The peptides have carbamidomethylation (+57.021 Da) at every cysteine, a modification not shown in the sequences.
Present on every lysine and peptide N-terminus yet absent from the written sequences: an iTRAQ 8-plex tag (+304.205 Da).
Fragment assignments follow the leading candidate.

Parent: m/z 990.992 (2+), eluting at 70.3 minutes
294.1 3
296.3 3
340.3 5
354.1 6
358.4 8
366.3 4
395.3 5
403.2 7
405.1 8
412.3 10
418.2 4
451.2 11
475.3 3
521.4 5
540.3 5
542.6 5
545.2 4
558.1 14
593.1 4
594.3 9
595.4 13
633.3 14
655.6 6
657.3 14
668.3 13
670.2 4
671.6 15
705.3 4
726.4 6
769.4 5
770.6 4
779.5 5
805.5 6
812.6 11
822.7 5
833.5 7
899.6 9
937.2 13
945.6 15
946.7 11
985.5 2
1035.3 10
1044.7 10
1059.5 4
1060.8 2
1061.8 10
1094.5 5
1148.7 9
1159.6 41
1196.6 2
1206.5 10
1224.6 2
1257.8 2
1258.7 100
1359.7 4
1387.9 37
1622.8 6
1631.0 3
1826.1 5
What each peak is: 294.1 y2, 594.3 y5, 1035.3 y9, 1148.7 y10, 418.2 b1, 475.3 b2, 833.5 b5, 1060.8 b7, 1159.6 b8, 1258.7 b9, 1387.9 b10, 405.1 y3-H2O, 705.3 y6-H2O, 1359.7 y12-H2O
Top candidate: LGEDNINVVEGNEQF [99%]
Share of listed intensity explained: 43% | Cleavages seen: 9 of 14 | Measured neutral mass: 1979.969 Da | Peptide ends: one end was not made by the enzyme

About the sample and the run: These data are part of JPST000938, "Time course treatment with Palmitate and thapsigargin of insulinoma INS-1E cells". The sample comes from Rattus rattus. Proteins were subjected to digestion with trypsin. Mass spectrometer LTQ Orbitrap Velos, fragmentation CID. Fragment masses are of low resolution, good to about 0.5 m/z.